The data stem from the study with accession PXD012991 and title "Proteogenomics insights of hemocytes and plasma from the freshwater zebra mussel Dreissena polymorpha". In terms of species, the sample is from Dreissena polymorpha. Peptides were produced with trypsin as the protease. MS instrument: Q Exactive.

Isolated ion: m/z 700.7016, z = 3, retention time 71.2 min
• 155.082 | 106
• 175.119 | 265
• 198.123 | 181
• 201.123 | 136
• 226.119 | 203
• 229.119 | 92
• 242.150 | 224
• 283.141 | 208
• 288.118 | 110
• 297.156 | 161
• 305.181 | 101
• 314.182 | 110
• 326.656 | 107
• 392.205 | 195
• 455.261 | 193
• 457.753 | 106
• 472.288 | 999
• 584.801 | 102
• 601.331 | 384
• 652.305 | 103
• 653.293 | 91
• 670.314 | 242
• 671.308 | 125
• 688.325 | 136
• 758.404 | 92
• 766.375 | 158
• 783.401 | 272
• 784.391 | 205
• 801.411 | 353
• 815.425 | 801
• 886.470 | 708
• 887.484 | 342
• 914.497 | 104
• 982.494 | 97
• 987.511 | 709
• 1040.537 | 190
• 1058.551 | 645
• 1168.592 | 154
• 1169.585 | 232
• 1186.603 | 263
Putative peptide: (carb)-KAAADTSLIQATADVEPLSR
Probability: 0.70
Lower-ranked matches: K(carb)AAADTSLIQATADVEPLSR, probability 0.15
Protein match: Guanine nucleotide-binding protein subunit beta (DPMN_124226, A0A9D4GV91)
Protein positions: 24-43
Taxon: Dreissena polymorpha
Measured neutral mass: 2099.083 Da
Peak identities under the best match:
- y_1, 175.12
- internal SL, 201.12
- b_2-NH3, 226.12
- internal VE, 229.12
- internal IQ, 242.15
- internal ADT, 288.12
- b_3-NH3, 297.16
- b_3, 314.18
- b_8-H2O++, 392.21
- y_4-NH3, 455.26
- b_9++, 457.75
- y_4, 472.29
- y_11-H2O++, 584.80
- y_5, 601.33
- b_7-H2O, 670.31
- b_7-NH3, 671.31
- b_7, 688.33
- b_8-H2O, 783.40
- b_8-NH3, 784.39
- b_8, 801.41
- y_7, 815.43
- y_8, 886.47
- b_9, 914.50
- y_9, 987.51
- y_10-H2O, 1040.54
- y_10, 1058.55
- y_11-H2O, 1168.59
- y_11-NH3, 1169.59
- y_11, 1186.60